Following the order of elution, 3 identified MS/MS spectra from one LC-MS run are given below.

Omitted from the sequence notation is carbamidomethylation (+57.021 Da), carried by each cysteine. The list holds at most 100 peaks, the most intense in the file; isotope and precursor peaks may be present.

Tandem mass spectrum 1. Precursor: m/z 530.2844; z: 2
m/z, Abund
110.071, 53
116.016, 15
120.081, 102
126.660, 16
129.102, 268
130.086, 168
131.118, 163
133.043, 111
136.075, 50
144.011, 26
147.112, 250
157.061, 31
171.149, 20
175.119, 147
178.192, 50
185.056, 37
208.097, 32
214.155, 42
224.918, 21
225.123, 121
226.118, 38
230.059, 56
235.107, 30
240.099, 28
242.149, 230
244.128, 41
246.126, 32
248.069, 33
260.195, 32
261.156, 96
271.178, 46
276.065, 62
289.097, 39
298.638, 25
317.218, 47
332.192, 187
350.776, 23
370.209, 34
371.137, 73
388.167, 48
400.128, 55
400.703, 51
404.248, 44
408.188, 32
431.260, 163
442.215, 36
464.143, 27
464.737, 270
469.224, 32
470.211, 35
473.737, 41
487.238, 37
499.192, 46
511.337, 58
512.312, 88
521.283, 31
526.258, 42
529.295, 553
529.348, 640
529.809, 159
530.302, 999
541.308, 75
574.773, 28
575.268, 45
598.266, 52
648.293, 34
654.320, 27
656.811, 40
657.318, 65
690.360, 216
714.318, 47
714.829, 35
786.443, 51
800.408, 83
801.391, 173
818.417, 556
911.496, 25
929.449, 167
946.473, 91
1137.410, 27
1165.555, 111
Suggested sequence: IQQCVVANK
Match confidence: 99%
PTMs: only the fixed ones
Elemental formula: C44H78N14O14S
Precursor mass error: -0.0 ppm
Bonds covered: 7 of 8
Fragment ions:
- 129.10: y1-H2O
- 130.09: y1-NH3
- 133.04: Imm-C(cam)
- 147.11: y1
- 214.16: a2
- 225.12: b2-NH3
- 242.15: b2
- 244.13: y2-NH3
- 261.16: y2
- 289.10: int QC
- 332.19: y3
- 370.21: b3
- 388.17: int QCV
- 431.26: y4
- 473.74: y8(2+)
- 521.28: precursor-H2O(2+)
- 690.36: y6
- 801.39: y7-NH3
- 818.42: y7
- 929.45: y8-NH3
- 946.47: y8

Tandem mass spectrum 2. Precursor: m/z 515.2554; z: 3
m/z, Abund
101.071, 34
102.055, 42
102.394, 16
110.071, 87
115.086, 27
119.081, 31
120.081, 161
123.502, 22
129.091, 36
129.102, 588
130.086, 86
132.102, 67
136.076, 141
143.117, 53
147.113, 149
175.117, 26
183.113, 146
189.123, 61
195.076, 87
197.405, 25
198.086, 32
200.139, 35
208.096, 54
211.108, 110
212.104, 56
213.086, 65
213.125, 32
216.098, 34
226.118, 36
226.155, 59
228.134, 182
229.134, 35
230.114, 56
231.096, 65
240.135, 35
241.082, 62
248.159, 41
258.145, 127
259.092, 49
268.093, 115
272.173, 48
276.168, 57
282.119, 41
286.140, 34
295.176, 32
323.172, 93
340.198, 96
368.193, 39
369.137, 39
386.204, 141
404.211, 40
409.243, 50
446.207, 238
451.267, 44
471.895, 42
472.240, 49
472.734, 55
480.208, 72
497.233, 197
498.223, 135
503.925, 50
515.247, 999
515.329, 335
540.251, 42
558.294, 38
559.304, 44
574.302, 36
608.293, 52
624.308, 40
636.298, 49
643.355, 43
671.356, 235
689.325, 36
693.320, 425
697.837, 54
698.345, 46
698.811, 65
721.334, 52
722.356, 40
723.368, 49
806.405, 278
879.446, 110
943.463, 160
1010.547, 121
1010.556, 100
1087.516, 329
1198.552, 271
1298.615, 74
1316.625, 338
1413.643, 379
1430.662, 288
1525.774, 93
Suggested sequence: LNTQGSHLGSCIEK
Match confidence: 99%
PTMs: only the fixed ones
Elemental formula: C63H106N20O23S
Precursor mass error: -1.1 ppm
Bonds covered: 9 of 13
Fragment ions:
- 101.07: Imm-Q
- 102.06: Imm-E
- 110.07: Imm-H
- 129.10: y1-H2O
- 130.09: y1-NH3
- 147.11: y1
- 198.09: int NT-H2O
- 200.14: a2
- 211.11: b2-NH3
- 212.10: int TQ-H2O
- 216.10: int NT
- 228.13: b2
- 229.13: b2 13C
- 230.11: int TQ
- 258.15: y2-H2O
- 282.12: int GSH
- 472.24: y8(2+)
- 497.23: b5-NH3
- 608.29: y11(2+)
- 636.30: y5
- 693.32: y6
- 806.41: y7
- 943.46: y8
- 1087.52: y10
- 1198.55: y11-NH3
- 1298.62: y12-H2O
- 1316.63: y12
- 1413.64: y13-NH3
- 1430.66: y13

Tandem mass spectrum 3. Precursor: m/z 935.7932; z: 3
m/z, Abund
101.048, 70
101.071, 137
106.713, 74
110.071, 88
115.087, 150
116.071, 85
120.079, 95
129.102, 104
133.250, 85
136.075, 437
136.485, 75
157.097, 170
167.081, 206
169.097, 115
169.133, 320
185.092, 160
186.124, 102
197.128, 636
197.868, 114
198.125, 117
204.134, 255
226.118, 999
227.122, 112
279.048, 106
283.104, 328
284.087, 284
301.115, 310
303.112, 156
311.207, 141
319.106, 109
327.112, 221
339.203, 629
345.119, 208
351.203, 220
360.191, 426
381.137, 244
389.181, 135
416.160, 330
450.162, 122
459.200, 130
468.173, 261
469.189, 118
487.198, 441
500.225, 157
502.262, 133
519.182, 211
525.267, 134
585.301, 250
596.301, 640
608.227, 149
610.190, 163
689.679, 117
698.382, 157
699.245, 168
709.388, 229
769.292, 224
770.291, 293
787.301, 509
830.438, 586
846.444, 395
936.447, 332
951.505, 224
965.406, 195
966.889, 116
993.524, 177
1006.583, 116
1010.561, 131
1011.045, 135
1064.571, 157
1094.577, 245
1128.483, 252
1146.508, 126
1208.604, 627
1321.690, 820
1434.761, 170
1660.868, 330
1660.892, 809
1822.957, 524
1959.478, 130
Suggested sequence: QGDPSCAAPVYPQIINTFHIASSFGK
Match confidence: 99%
PTMs: only the fixed ones
Elemental formula: C126H189N33O38S
Precursor mass error: -0.5 ppm
Bonds covered: 15 of 25
Fragment ions:
- 101.07: a1
- 110.07: Imm-H
- 120.08: Imm-F
- 129.10: y1-H2O
- 136.08: Imm-Y
- 157.10: int PS-CO
- 167.08: int PS-H2O
- 169.10: int AP
- 169.13: int PV-CO
- 185.09: int PS
- 186.12: y2-H2O
- 197.13: int PV
- 198.13: int PQ-CO
- 204.13: y2
- 226.12: int PQ
- 227.12: int PQ 13C
- 283.10: b3-H2O
- 284.09: b3-NH3
- 301.12: b3
- 303.11: int CAA
- 319.11: int SCA
- 339.20: int PQI
- 351.20: y3
- 360.19: int PVY
- 381.14: b4-NH3
- 389.18: int YPQ
- 416.16: int PSCA
- 468.17: b5-NH3
- 487.20: int PSCAA
- 500.23: int NTFH
- 502.26: int YPQI
- 525.27: y5
- 585.30: int PVYPQ
- 596.30: y6
- 698.38: int PVYPQI
- 699.25: b7-NH3
- 709.39: y7
- 769.29: b8-H2O
- 770.29: b8-NH3
- 787.30: b8
- 830.44: y15(2+)
- 846.44: y8
- 965.41: b10-H2O
- 993.52: y9
- 1094.58: y10
- 1128.48: b11-H2O
- 1146.51: b11
- 1208.60: y11
- 1321.69: y12
- 1434.76: y13
- 1822.96: y16

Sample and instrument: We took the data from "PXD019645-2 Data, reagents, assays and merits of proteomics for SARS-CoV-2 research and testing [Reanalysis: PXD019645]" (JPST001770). The proteins had been digested by trypsin. MS used: Orbitrap Fusion Lumos.